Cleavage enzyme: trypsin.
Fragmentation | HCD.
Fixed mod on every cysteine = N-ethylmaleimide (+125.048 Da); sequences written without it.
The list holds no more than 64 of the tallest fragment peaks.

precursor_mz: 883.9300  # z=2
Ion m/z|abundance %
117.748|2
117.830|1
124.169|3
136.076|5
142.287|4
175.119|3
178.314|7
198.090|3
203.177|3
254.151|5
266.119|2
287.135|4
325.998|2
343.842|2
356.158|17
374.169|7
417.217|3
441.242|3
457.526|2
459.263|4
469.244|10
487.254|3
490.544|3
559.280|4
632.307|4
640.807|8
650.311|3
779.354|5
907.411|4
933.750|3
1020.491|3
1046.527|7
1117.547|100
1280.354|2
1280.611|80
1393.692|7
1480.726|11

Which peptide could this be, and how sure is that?
1. ASQSIYPLQNCYVR (prob. 0.99)

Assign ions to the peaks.
y(8) at 1117.547, y(9) at 1280.611, b(4)-H2O at 356.158, y(11) at 1480.726, b(5)-H2O at 469.244, y(9)++ at 640.807, y(10) at 1393.692, b(4) at 374.169, imm Y at 136.076, y(5) at 779.354, y(6) at 907.411, b(3) at 287.135, b(6)-H2O at 632.307, y(8)++ at 559.280, y(7) at 1020.491, b(5) at 487.254, b(6) at 650.311, y(1) at 175.119

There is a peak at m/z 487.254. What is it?
The ion b(5) gives the peak at m/z 487.254; it corresponds to the first 5 residues (ASQSI), charge 1+.

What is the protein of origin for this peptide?
Small ribosomal subunit protein eS1 (RPS1, A0A2T0A0D2, Rhodotorula toruloides), residues 200 to 213.

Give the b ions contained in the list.
b3, b4, b5 and b6.